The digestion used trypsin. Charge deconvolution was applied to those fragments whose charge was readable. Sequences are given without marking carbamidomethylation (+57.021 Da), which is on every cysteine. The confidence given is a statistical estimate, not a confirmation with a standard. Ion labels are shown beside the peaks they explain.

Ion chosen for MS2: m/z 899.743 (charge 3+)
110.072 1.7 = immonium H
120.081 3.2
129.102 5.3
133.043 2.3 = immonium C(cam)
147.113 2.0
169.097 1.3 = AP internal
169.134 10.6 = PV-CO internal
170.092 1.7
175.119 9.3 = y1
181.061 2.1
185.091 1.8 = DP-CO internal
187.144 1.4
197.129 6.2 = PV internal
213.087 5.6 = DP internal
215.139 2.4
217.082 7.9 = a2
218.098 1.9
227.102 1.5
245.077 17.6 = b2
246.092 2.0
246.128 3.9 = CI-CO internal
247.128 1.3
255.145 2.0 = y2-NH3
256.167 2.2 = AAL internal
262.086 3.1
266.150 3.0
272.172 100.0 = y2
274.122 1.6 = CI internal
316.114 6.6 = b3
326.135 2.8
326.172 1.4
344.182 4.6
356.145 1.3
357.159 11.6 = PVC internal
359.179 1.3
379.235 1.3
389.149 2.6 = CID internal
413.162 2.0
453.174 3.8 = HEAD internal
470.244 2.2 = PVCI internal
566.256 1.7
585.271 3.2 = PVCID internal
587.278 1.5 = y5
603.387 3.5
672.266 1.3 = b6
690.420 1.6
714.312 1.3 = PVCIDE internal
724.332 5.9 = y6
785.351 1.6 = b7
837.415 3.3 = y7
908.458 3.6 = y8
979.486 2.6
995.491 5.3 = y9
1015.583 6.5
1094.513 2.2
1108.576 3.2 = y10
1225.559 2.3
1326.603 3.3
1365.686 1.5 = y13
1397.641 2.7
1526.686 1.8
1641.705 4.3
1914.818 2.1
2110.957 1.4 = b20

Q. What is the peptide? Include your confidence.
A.
  DEAPVCIDEATMDAALSALHEADPR - 99%

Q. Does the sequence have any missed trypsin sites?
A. No, none.

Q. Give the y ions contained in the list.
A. y1, y2, y5, y6, y7, y8, y9, y10 and y13.

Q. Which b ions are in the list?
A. b2, b3, b6, b7 and b20.

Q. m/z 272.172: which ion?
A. The signal at m/z 272.172 is annotated y2: the last 2 residues (PR), charge 1+.